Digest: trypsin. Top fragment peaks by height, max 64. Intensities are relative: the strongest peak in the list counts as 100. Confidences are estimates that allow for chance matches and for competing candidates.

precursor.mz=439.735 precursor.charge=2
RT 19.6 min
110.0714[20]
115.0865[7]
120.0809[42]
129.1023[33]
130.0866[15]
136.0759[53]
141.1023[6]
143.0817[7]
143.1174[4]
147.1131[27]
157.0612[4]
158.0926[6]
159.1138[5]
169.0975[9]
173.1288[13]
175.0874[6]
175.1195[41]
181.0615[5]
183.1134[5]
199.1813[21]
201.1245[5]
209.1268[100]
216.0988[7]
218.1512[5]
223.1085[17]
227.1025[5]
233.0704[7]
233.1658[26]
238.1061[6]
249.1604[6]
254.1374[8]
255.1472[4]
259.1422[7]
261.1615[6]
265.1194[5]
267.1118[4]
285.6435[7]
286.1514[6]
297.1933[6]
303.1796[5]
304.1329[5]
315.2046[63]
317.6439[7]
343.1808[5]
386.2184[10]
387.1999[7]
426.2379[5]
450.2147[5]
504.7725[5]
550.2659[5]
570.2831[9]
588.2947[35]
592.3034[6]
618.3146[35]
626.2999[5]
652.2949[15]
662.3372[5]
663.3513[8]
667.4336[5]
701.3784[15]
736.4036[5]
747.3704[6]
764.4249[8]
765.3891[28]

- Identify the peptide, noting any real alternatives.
    IFSSEPAK [very high, 99%]

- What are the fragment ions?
  120.0809 imm(F); 129.1023 y1-H2O; 130.0866 y1-NH3; 147.1131 y1; 201.1245 y2-NH3; 218.1512 y2; 233.1658 a2; 261.1615 b2; 297.1933 y3-H2O; 315.2046 y3; 426.2379 y4-H2O; 618.3146 y6; 747.3704 y7-H2O; 765.3891 y7

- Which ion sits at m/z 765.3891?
  Assignment for m/z 765.3891: y7, i.e. the last 7 residues (FSSEPAK), charge 1+.

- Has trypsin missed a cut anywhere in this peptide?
  It has none.

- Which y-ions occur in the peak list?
  y1, y2, y3, y6 and y7.

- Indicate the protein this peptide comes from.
  GH08893p (Dmel\CG11790, Q8SWX6), residues 289 to 296.